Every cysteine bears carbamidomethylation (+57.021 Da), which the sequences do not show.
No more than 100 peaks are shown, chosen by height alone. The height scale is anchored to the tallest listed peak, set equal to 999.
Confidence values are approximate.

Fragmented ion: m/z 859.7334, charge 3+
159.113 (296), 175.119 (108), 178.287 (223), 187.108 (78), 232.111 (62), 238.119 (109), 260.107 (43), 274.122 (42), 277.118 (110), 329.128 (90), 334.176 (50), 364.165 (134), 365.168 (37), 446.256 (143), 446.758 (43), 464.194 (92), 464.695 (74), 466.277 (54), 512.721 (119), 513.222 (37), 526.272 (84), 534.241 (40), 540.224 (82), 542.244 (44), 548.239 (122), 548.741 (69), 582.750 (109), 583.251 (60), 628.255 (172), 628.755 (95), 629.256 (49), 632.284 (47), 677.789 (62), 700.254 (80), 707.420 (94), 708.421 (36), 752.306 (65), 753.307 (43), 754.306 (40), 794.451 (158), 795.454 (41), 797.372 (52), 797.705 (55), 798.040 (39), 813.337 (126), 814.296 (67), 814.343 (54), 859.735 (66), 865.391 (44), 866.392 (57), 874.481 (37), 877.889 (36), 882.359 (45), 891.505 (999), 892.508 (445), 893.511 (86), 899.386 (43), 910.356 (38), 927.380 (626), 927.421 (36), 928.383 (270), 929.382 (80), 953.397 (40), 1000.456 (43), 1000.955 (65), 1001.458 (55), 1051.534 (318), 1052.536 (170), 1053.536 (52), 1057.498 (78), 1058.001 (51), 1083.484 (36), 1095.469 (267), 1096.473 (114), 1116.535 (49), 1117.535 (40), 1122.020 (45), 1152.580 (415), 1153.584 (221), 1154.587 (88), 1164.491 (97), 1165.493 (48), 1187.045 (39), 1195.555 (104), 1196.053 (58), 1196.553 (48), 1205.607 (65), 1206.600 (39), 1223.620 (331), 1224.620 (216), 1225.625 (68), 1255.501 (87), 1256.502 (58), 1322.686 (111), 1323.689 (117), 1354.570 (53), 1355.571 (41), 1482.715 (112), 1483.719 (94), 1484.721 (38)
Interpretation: LCEHCLNPACVATCPSGAIYKR, very strong, 99%
Formula: C107H173N33O33S4; Monoisotopic mass: 2576.1756 Da; Precursor mass error: +1.1 ppm; Share of listed intensity explained: 74%; Backbone bonds with an ion: 16 of 21; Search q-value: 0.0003; Organism: Escherichia coli; Residues the ladder does not order: L1-C2, E3-H4, G17-I19, Y20-K21
Identified fragments: y1 at 175.119, y3 at 466.277, y6 at 707.420, y7 at 794.451, y8 at 891.505, y8++ at 446.256, y9 at 1051.534, y9++ at 526.272, y10 at 1152.580, y11 at 1223.620, y12 at 1322.686, y13 at 1482.715, b2 at 274.122, b4 at 540.224, b5 at 700.254, b6 at 813.337, b7 at 927.380, b7++ at 464.194, b8++ at 512.721, b9 at 1095.469, b9++ at 548.239, b10 at 1255.501, b10++ at 628.255, b11 at 1354.570, b11++ at 677.789, y8-NH3 at 874.481, y11-H2O at 1205.607, b7-NH3 at 910.356, a7 at 899.386, prec+++ at 859.735, CV-CO internal at 232.111, CV internal at 260.107, PAC internal at 329.128, y8++ isotope at 446.758, b7++ isotope at 464.695, b8++ isotope at 513.222, b9++ isotope at 548.741, b10++ isotope at 628.755, b10++ 2nd isotope at 629.256, y6 isotope at 708.421, y7 isotope at 795.454, b6 isotope at 814.343, y8 isotope at 892.508, y8 2nd isotope at 893.511, b7 isotope at 928.383, b7 2nd isotope at 929.382, y9 isotope at 1052.536, y9 2nd isotope at 1053.536, b9 isotope at 1096.473, y10 isotope at 1153.584, y10 2nd isotope at 1154.587, y11-H2O isotope at 1206.600, y11 isotope at 1224.620, y11 2nd isotope at 1225.625, b10 isotope at 1256.502, y12 isotope at 1323.689, b11 isotope at 1355.571, y13 isotope at 1483.719, y13 2nd isotope at 1484.721

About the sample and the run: Sample species: Escherichia coli. Sample details: run type: fraction series; strain: K12; material: affinity pull-down eluate from cell lysate; genotype: SPA-tagged yacL; treatment: anti-FLAG pull-down, bait YacL; extract: sulfo-SDA crosslinked tryptic peptides, peptide size exclusion fraction; fraction: SEC fraction 08. Proteins were digested with trypsin. Instrument | Orbitrap Fusion Lumos.